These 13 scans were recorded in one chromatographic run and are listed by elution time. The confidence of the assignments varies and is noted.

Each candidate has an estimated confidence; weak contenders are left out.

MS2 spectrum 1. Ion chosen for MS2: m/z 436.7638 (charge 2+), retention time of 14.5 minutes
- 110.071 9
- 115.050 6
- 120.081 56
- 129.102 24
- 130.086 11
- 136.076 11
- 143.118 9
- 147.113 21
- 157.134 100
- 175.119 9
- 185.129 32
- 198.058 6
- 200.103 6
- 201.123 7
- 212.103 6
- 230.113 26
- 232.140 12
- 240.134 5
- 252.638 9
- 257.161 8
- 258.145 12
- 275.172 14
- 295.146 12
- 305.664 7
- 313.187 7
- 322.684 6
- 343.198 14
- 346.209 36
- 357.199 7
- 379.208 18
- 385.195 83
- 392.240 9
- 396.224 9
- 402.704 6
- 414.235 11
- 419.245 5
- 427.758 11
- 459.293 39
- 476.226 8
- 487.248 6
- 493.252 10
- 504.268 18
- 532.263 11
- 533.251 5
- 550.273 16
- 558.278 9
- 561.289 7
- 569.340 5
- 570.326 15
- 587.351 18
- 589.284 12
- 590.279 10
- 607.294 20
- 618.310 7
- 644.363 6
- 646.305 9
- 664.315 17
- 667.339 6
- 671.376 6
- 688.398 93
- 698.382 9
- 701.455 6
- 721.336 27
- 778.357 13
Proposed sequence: ALTQIAQK [99%]
Fragment ions: 147.113 -> y1, 275.172 -> y2, 346.209 -> y3, 459.293 -> y4, 587.351 -> y5, 688.398 -> y6, 185.129 -> b2, 414.235 -> b4, 129.102 -> y1-18, 130.086 -> y1-17, 257.161 -> y2-18, 258.145 -> y2-17, 570.326 -> y5-17, 671.376 -> y6-17, 392.240 -> y7-18^2, 396.224 -> b4-18, 157.134 -> a2, 427.758 -> parent-18^2, 200.103 -> internal-AQ, 212.103 -> internal-TQ-18, 230.113 -> internal-TQ, 313.187 -> internal-QIA, 343.198 -> internal-LTQ
Probably co-isolated: GGFNRGGGGGGFNR [z=3] - 115.050 -> b2, 175.119 -> y1, 493.252 -> y4, 532.263 -> b5, 550.273 -> y5, 589.284 -> b6, 607.294 -> y6, 646.305 -> b7, 664.315 -> y7, 721.336 -> y8, 778.357 -> y9

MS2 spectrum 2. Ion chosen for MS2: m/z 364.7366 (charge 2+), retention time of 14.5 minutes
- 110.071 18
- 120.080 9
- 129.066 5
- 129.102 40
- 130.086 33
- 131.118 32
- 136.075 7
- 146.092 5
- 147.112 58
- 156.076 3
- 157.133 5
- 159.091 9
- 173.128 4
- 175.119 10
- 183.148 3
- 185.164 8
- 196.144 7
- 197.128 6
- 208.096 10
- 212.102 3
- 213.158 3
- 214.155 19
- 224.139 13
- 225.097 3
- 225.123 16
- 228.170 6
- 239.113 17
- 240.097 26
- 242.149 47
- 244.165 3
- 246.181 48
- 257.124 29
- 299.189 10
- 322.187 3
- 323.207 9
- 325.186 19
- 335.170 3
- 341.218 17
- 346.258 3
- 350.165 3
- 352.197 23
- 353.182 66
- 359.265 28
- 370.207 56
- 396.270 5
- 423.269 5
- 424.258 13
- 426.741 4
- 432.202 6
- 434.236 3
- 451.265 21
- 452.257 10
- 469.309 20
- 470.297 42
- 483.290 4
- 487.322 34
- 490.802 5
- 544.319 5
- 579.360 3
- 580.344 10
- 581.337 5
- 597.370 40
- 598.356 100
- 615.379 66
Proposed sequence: IAGQVIK [55%]; or IAGQIVK [25%]
These differ by one swap of neighbours.
Fragment ions (top candidate): 147.112 -> y1, 359.265 -> y3, 487.322 -> y4, 244.165 -> y4^2, 615.379 -> y6, 242.149 -> b3, 370.207 -> b4, 129.102 -> y1-18, 130.086 -> y1-17, 469.309 -> y4-18, 470.297 -> y4-17, 598.356 -> y6-17, 224.139 -> b3-18, 352.197 -> b4-18, 353.182 -> b4-17, 451.265 -> b5-18, 157.133 -> a2, 214.155 -> a3, 129.066 -> internal-AG, 185.164 -> internal-VI-28, 213.158 -> internal-VI, 257.124 -> internal-AGQ, 341.218 -> internal-QVI

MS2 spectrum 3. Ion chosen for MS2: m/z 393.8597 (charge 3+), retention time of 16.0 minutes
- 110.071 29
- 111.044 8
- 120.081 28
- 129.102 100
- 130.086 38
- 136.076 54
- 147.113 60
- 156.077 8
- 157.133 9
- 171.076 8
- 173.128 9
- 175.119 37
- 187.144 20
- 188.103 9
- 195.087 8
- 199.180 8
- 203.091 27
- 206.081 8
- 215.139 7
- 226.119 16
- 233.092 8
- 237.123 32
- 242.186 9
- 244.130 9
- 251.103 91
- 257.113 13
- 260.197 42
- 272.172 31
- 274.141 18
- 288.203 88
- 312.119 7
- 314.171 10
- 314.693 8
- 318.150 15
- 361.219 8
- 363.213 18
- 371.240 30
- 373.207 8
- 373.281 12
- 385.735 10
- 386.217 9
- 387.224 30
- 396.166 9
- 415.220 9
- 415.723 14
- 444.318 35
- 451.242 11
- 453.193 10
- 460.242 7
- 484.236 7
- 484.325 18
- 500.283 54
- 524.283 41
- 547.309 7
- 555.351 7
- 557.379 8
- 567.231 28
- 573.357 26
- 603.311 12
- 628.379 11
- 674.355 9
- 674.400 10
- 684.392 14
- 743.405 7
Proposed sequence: DYASDKPDLR [99%]
Fragment ions: 175.119 -> y1, 288.203 -> y2, 500.283 -> y4, 628.379 -> y5, 314.693 -> y5^2, 743.405 -> y6, 415.723 -> y7^2, 451.242 -> y8^2, 251.103 -> a2, 136.076 -> Imm-Y

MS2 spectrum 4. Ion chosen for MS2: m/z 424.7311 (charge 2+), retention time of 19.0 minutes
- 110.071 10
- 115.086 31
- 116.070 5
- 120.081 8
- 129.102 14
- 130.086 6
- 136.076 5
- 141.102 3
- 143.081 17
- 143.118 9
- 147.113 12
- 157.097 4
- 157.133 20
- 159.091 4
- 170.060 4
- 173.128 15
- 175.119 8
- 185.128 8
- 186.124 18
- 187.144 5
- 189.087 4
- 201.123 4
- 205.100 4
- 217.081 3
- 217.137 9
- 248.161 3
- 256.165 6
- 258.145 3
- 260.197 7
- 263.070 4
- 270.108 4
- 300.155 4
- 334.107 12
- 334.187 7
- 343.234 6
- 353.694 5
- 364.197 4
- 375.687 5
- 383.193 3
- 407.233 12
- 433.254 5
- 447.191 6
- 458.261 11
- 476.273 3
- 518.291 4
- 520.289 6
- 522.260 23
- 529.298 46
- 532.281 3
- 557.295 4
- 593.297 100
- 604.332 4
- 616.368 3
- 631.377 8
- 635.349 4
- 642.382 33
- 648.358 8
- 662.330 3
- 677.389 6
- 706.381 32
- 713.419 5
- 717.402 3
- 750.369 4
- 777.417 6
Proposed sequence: AAIADM[Oxidation]LK [99%]
Fragment ions: 147.113 -> y1, 260.197 -> y2, 407.233 -> y3, 522.260 -> y4, 593.297 -> y5, 706.381 -> y6, 353.694 -> y6^2, 777.417 -> y7, 143.081 -> b2, 256.165 -> b3, 129.102 -> y1-18, 130.086 -> y1-17, 343.234 -> y3-64, 458.261 -> y4-64, 529.298 -> y5-64, 642.382 -> y6-64, 713.419 -> y7-64, 115.086 -> a2, 300.155 -> internal-IAD, 334.107 -> internal-ADM[Oxidation], 447.191 -> internal-IADM[Oxidation]

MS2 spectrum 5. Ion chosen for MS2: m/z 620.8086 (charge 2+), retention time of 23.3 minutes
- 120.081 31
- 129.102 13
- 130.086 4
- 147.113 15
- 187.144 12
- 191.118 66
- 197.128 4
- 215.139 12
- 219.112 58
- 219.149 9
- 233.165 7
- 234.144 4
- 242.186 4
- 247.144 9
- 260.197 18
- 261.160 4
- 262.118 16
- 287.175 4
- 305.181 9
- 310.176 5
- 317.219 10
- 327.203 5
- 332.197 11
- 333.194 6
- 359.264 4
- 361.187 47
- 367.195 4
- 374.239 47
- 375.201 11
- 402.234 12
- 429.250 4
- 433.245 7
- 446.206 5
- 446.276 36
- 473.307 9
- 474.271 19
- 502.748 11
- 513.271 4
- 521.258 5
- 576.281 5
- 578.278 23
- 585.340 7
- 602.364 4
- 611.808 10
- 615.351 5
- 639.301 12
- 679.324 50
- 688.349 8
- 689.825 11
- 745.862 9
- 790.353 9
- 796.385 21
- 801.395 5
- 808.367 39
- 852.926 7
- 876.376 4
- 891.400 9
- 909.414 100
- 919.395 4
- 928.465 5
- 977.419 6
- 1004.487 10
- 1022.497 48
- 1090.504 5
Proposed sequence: AFLTETGSESAK [99%]
Fragment ions: 147.113 -> y1, 305.181 -> y3, 521.258 -> y5, 578.278 -> y6, 679.324 -> y7, 808.367 -> y8, 909.414 -> y9, 1022.497 -> y10, 219.112 -> b2, 332.197 -> b3, 433.245 -> b4, 129.102 -> y1-18, 130.086 -> y1-17, 790.353 -> y8-18, 891.400 -> y9-18, 446.206 -> y9-18^2, 1004.487 -> y10-18, 502.748 -> y10-18^2, 576.281 -> y11-18^2, 191.118 -> a2, 187.144 -> internal-LT-28, 197.128 -> internal-LT-18, 215.139 -> internal-LT, 233.165 -> internal-FL-28, 261.160 -> internal-FL, 120.081 -> Imm-F

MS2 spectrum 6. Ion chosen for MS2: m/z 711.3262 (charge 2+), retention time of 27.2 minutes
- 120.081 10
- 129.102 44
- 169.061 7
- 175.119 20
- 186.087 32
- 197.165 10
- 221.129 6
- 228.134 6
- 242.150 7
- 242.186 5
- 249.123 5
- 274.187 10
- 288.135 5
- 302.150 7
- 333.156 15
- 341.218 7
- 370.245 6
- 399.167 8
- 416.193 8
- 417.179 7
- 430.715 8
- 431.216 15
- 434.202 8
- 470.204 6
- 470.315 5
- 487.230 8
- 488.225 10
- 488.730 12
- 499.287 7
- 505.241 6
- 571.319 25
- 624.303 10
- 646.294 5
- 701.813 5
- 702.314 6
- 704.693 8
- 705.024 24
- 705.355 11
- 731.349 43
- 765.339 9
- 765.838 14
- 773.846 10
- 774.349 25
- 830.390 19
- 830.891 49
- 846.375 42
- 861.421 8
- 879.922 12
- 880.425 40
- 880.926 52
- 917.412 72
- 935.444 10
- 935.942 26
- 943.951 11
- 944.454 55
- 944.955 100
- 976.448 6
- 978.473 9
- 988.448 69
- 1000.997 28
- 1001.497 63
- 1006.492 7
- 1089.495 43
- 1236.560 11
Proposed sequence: ANFTAADC[Carbamidomethyl]PADIR [99%]
Fragment ions: 175.119 -> y1, 571.319 -> y5, 731.349 -> y6, 846.375 -> y7, 917.412 -> y8, 988.448 -> y9, 1089.495 -> y10, 1236.560 -> y11, 186.087 -> b2, 333.156 -> b3, 434.202 -> b4, 505.241 -> b5, 169.061 -> b2-17, 416.193 -> b4-18, 417.179 -> b4-17, 487.230 -> b5-18, 702.314 -> parent-18^2, 120.081 -> Imm-F

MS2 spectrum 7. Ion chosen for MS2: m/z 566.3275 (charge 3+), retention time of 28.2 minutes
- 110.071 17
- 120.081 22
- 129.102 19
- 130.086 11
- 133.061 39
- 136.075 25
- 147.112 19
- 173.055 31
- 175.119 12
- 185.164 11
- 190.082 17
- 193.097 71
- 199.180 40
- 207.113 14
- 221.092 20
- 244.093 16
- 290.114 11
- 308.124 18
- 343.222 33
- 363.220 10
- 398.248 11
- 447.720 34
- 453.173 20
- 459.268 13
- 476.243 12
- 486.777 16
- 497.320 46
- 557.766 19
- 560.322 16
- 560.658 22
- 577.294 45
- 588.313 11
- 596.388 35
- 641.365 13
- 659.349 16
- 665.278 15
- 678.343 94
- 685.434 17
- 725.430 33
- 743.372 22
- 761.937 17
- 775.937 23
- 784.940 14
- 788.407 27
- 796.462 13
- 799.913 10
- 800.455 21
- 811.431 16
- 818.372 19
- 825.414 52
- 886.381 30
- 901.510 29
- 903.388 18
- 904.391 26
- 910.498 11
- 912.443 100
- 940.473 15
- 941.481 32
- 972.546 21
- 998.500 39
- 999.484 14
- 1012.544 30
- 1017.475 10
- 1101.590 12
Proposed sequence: RLGAVVEATDLRPTAK [99%]
Fragment ions: 147.112 -> y1, 685.434 -> y6, 343.222 -> y6^2, 800.455 -> y7, 901.510 -> y8, 972.546 -> y9, 486.777 -> y9^2, 1101.590 -> y10, 398.248 -> b4, 497.320 -> b5, 596.388 -> b6, 725.430 -> b7, 363.220 -> b7^2, 796.462 -> b8, 1012.544 -> b10, 641.365 -> b12^2, 775.937 -> b15^2, 129.102 -> y1-18, 130.086 -> y1-17, 761.937 -> y15-18^2, 560.322 -> parent-18^3, 560.658 -> parent-17^3
Probably co-isolated: GYSFTTTAER [z=2] - 175.119 -> y1, 221.092 -> b2, 308.124 -> b3, 476.243 -> y4, 577.294 -> y5, 678.343 -> y6, 825.414 -> y7, 912.443 -> y8

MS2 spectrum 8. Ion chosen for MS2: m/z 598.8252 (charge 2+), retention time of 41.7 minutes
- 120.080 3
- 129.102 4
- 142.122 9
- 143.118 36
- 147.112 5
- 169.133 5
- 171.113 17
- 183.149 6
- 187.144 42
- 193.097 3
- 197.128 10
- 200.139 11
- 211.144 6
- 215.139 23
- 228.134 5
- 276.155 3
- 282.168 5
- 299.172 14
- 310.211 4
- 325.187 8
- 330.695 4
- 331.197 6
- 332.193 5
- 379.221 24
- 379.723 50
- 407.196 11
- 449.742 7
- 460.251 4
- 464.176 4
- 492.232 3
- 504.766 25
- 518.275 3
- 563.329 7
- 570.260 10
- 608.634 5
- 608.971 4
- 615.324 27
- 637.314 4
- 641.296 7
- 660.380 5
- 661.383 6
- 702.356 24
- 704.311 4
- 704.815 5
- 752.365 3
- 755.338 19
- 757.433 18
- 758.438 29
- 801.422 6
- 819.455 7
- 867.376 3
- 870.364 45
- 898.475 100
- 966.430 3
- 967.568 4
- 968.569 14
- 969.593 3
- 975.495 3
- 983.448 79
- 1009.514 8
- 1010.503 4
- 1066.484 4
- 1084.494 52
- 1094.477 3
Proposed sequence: GIQPVSPWGQK [99%]
Fragment ions: 147.112 -> y1, 332.193 -> y3, 518.275 -> y4, 615.324 -> y5, 702.356 -> y6, 801.422 -> y7, 898.475 -> y8, 449.742 -> y8^2, 171.113 -> b2, 299.172 -> b3, 129.102 -> y1-18, 1009.514 -> y9-17, 504.766 -> y9-18^2, 143.118 -> a2
Probably co-isolated: NLPLPPPPPPR [z=2] - 228.134 -> b2, 325.187 -> b3, 563.329 -> y5, 660.380 -> y6, 757.433 -> y7, 967.568 -> y9

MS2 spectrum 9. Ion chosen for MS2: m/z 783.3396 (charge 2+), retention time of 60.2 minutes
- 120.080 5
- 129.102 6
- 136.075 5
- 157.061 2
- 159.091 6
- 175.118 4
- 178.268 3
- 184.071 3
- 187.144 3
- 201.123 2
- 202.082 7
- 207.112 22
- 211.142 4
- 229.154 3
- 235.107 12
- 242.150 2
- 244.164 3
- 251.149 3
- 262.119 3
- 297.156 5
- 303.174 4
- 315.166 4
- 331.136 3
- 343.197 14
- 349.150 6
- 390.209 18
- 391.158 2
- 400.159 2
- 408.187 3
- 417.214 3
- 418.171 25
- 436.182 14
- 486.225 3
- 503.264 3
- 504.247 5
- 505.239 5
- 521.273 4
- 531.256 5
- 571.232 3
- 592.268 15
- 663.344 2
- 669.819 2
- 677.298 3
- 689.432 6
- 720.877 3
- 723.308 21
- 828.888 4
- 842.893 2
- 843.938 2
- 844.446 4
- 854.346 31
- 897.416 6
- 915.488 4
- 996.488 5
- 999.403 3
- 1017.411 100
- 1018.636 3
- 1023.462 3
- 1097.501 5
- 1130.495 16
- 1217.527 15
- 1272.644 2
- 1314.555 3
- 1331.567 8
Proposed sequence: SFNSIYMMSDSGAR [99%]
Fragment ions: 175.118 -> y1, 303.174 -> y3, 390.209 -> y4, 505.239 -> y5, 592.268 -> y6, 723.308 -> y7, 854.346 -> y8, 1017.411 -> y9, 1130.495 -> y10, 1217.527 -> y11, 1331.567 -> y12, 235.107 -> b2, 349.150 -> b3, 436.182 -> b4, 999.403 -> y9-18, 331.136 -> b3-18, 418.171 -> b4-18, 531.256 -> b5-18, 207.112 -> a2, 408.187 -> a4, 184.071 -> internal-NS-18, 201.123 -> internal-SI, 202.082 -> internal-NS, 262.119 -> internal-FN, 297.156 -> internal-NSI-18, 315.166 -> internal-NSI, 120.080 -> Imm-F, 136.075 -> Imm-Y

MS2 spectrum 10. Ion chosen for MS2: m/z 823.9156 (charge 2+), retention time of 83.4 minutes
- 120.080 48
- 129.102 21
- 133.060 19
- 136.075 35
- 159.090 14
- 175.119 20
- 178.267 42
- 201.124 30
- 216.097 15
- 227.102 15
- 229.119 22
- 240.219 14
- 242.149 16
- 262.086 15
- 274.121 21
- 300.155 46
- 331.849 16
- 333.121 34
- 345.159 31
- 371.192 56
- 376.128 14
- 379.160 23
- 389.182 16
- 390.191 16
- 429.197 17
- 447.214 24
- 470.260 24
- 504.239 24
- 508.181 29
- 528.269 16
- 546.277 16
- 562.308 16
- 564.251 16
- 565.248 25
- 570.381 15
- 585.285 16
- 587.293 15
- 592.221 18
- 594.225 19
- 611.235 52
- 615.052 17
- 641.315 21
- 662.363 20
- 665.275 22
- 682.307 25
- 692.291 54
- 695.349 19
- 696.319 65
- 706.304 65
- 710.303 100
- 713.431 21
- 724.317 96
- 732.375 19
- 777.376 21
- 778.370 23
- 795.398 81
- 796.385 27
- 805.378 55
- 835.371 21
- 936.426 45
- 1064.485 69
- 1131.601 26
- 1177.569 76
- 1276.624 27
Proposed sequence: DIAAVLQTTTEEAER [99%]
Fragment ions: 175.119 -> y1, 504.239 -> y4, 835.371 -> y7, 936.426 -> y8, 1064.485 -> y9, 1177.569 -> y10, 1276.624 -> y11, 229.119 -> b2, 300.155 -> b3, 371.192 -> b4, 470.260 -> b5, 201.124 -> a2, 242.149 -> internal-AAV

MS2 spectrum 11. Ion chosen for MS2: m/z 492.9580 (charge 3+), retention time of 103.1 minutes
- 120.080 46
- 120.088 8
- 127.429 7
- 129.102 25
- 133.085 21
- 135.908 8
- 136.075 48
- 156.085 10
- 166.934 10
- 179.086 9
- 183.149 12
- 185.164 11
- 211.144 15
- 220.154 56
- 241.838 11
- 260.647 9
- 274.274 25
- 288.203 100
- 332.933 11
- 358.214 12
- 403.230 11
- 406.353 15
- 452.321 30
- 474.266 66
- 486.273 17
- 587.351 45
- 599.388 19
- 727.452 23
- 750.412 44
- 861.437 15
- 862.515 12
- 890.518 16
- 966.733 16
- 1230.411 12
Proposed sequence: KIPLFQYIADLR [99%]
Fragment ions: 288.203 -> y2, 403.230 -> y3, 474.266 -> y4, 587.351 -> y5, 750.412 -> y6, 452.321 -> b4, 599.388 -> b5, 727.452 -> b6, 890.518 -> b7, 861.437 -> y7-17, 862.515 -> a7, 183.149 -> internal-IP-28, 211.144 -> internal-IP, 358.214 -> internal-PLF, 486.273 -> internal-PLFQ, 120.080 -> Imm-F, 136.075 -> Imm-Y

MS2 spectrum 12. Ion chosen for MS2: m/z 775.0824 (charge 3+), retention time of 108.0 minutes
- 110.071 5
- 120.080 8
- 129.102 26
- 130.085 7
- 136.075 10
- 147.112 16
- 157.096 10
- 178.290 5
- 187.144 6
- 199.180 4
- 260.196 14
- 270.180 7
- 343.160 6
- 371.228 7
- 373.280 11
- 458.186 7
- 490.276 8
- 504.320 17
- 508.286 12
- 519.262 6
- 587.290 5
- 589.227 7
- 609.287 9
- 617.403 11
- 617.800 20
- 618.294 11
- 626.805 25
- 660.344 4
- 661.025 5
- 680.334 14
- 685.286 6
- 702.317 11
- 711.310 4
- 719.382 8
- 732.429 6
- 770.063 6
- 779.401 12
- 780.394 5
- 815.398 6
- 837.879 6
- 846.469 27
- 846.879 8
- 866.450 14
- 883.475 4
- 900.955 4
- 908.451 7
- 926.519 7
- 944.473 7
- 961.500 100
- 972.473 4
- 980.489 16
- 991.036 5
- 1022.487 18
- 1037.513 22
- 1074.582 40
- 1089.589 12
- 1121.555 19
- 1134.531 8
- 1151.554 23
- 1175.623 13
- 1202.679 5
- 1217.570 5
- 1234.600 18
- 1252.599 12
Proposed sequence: LKGEVALTNYIVNEVQDVYR [90%]
Fragment ions: 680.334 -> y5, 779.401 -> y6, 908.451 -> y7, 1022.487 -> y8, 1121.555 -> y9, 926.519 -> b9, 1089.589 -> b10, 1202.679 -> b11, 136.075 -> Imm-Y

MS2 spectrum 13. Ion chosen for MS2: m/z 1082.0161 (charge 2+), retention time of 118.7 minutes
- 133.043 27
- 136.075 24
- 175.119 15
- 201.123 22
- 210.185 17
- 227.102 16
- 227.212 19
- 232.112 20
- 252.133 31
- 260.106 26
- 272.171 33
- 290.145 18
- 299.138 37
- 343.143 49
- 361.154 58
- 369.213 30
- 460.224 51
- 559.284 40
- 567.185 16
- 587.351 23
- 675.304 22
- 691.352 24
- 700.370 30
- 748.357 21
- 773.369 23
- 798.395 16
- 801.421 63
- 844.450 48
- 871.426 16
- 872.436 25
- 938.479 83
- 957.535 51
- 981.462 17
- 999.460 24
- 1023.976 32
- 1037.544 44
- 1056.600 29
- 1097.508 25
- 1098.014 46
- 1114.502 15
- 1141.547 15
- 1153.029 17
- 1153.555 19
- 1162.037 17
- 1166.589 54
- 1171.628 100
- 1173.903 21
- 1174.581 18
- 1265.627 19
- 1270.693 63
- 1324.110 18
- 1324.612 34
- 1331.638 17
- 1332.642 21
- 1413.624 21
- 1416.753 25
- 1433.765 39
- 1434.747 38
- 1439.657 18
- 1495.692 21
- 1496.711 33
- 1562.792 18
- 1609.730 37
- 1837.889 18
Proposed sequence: YYGGC[Carbamidomethyl]EYVDVIEQLAIDR [90%]
Fragment ions: 175.119 -> y1, 290.145 -> y2, 587.351 -> y5, 844.450 -> y7, 957.535 -> y8, 1056.600 -> y9, 1171.628 -> y10, 1270.693 -> y11, 1433.765 -> y12, 1562.792 -> y13, 1416.753 -> y12-17, 299.138 -> a2, 133.043 -> Imm-C(cam), 136.075 -> Imm-Y

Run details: The proteins were cleaved with trypsin. Peptides were fragmented with HCD and the spectra were recorded on LTQ Orbitrap.